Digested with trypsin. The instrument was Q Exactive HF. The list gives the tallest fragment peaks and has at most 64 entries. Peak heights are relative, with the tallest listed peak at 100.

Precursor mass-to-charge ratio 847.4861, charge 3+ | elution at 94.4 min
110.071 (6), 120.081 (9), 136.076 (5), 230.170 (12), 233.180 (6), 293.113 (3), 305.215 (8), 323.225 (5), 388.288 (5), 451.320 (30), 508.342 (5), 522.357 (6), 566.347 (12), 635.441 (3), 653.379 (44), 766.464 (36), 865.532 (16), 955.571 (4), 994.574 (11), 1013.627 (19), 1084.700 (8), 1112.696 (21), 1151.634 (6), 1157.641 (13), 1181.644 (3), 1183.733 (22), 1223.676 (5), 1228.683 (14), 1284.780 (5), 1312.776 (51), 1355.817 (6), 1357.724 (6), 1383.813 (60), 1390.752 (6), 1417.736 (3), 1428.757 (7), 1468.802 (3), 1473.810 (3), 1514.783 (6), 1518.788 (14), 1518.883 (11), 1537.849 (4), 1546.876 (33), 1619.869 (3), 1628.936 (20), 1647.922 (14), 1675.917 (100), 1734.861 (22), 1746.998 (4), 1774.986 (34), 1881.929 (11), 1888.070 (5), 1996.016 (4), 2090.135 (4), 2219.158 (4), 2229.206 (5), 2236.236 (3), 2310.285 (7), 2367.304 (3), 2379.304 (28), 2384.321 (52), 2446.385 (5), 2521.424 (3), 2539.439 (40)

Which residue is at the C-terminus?
K (lysine).

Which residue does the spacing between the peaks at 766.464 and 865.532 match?
The spacing of 99.068 matches valine (V), whose residue mass is 99.068.

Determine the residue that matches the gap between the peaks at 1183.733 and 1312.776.
Taking the difference yields 129.043, in agreement with glutamate (E), residue mass 129.043.

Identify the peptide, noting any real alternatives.
[TMTpro]-FK[TMTpro]EVAEAYEVLSDK[TMTpro]
Assignment confidence: confident

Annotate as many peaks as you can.
1675.917 (b9+), 1383.813 (b7+), 1312.776 (b6+), 653.379 (y3+), 766.464 (y4+), 1774.986 (b10+), 1546.876 (b8+), 451.320 (y1+), 1183.733 (b5+), 1112.696 (b4+), 1013.627 (b3+), 865.532 (y5+), 1228.683 (y8+), 1647.922 (a9+), 1157.641 (y7+), 566.347 (y2+), 994.574 (y6+), 1518.883 (a8+), 120.081 (F immonium), 305.215 (whole tag), 1084.700 (a4+), 1428.757 (y10+), 1355.817 (a7+), 1357.724 (y9+), 1284.780 (a6+), 1888.070 (b11+), 136.076 (Y immonium), 1746.998 (a10+), 2090.135 (b13+), 293.113 (int. YE)

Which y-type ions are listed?
y1, y2, y3, y4, y5, y6, y7, y8, y9 and y10.